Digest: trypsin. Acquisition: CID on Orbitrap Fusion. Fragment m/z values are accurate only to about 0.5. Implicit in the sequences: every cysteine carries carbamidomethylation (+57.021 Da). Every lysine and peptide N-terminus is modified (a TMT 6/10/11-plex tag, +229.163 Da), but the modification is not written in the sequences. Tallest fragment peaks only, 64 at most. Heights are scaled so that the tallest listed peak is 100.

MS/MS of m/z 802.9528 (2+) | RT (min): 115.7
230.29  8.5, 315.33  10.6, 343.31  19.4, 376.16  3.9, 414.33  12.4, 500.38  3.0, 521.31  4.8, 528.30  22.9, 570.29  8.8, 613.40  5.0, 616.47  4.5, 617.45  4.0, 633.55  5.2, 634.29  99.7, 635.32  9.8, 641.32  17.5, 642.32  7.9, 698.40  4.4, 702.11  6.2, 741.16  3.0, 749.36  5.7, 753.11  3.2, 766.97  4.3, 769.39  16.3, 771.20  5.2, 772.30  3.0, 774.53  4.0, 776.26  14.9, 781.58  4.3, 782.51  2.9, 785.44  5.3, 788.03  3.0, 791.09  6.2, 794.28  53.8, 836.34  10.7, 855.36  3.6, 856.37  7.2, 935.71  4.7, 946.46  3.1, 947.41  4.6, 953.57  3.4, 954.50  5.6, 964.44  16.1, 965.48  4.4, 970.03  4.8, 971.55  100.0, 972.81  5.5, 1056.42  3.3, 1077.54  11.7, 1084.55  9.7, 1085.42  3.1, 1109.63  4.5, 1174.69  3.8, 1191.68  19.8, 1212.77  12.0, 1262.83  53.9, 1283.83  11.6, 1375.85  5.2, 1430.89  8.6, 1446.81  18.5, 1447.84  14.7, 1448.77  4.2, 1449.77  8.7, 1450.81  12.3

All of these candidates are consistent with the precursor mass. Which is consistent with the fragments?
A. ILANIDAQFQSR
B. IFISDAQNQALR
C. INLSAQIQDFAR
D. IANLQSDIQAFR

Answer: D (IANLQSDIQAFR).

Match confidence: 0.99
Explained peaks: a1 (315.33); b1 (343.31); y3-NH3 (376.16); b2 (414.33); a3 (500.38); y4 (521.31); b3 (528.30); a4 (613.40); y5-H2O (616.47); y5 (634.29); y5 isotope (635.32); b4 (641.32); b4 isotope (642.32); y6 (749.36); b5 (769.39); precursor-H2O^2 (794.28); y7 (836.34); b6 (856.37); y8-H2O (946.46); y8-NH3 (947.41); b7-H2O (953.57); b7-NH3 (954.50); y8 (964.44); y8 isotope (965.48); b7 (971.55); y9 (1077.54); b8 (1084.55); b8 isotope (1085.42); y10-NH3 (1174.69); y10 (1191.68); b9 (1212.77); y11 (1262.83); b10 (1283.83); b11 (1430.89)